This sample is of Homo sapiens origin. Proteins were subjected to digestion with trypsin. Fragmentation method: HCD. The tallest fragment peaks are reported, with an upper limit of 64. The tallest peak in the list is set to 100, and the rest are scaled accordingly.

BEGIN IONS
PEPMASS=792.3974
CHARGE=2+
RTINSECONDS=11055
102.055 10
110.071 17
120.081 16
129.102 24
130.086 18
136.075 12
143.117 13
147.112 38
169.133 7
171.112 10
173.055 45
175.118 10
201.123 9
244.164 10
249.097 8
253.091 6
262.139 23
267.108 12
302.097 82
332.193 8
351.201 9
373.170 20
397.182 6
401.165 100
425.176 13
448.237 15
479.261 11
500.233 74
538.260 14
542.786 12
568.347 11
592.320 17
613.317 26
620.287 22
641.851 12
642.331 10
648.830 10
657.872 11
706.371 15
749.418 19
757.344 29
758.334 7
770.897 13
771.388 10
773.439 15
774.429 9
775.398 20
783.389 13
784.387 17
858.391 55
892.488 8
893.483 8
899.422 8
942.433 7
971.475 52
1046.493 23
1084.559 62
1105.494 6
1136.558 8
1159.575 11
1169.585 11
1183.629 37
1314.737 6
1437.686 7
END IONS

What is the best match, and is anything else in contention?
1. (carb)-EEVVLLTHGDSVDK, probability 99%

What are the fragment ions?
102.055 is imm(E), 110.071 is imm(H), 129.102 is y1-H2O, 130.086 is y1-NH3, 147.112 is y1, 173.055 is b1, 262.139 is y2, 302.097 is b2, 373.170 is a3, 401.165 is b3, 448.237 is y4, 500.233 is b4, 542.786 is y10²⁺, 592.320 is y11²⁺, 613.317 is b5, 620.287 is y6, 641.851 is y12²⁺, 706.371 is y13²⁺, 757.344 is y7, 783.389 is p-H2O²⁺, 858.391 is y8, 971.475 is y9, 1084.559 is y10, 1136.558 is b10, 1183.629 is y11, 1437.686 is b13

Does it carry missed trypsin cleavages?
No site was missed.

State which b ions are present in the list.
b1, b2, b3, b4, b5, b10 and b13.

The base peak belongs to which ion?
Identity of m/z 401.165: b3 - the first 3 residues (EEV), charge 1+.